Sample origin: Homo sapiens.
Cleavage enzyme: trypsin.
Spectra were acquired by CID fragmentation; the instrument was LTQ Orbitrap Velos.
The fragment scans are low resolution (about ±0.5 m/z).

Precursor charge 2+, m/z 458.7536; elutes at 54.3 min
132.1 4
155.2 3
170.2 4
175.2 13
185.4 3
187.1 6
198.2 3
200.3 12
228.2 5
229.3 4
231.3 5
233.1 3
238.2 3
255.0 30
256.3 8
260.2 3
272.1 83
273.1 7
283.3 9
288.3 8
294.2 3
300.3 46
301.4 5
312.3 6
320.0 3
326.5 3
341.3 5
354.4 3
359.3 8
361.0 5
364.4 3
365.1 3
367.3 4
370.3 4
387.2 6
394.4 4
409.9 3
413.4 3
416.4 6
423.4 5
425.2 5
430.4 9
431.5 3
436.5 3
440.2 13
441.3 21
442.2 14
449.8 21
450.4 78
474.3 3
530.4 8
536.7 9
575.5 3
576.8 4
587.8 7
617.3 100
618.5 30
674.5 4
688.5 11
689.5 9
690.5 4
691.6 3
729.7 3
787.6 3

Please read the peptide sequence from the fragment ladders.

The neutral mass calculated from the precursor m/z 458.7536 and charge 2+ is 915.493 Da.

Reading from the C-terminal end, the y series starts at water plus a proton (19.018):
y1 175.2: +156.2 = R
y2 288.3: +113.1 = L/I
y3 416.4: +128.1 = K/Q
y4 530.4: +114.0 = N
y5 617.3: +86.9 = S
How far from the last y ion to MH+? 299.2 = a gap consistent with L/I + W

Take a proton (1.007) as the start and read the b series from the N-terminus:
b2 300.3: +299.3 = a gap consistent with L/I + W
b3 387.2: +86.9 = S

These steps get as far as {299.3}SN(K/Q)LR, leaving the gaps open. L is written for L/I.

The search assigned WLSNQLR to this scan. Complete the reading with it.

WL accounts for the 299.3 gap (calc. 299.163).
The whole peptide comes to 915.493 Da, against 915.493 measured.

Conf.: 95%
Fragment matches:
175.2	y1
272.1	a2
288.3	y2
300.3	b2
359.3	a3
387.2	b3
416.4	y3
449.8	parent-H2O 2+
530.4	y4
617.3	y5
618.5	y5 isotope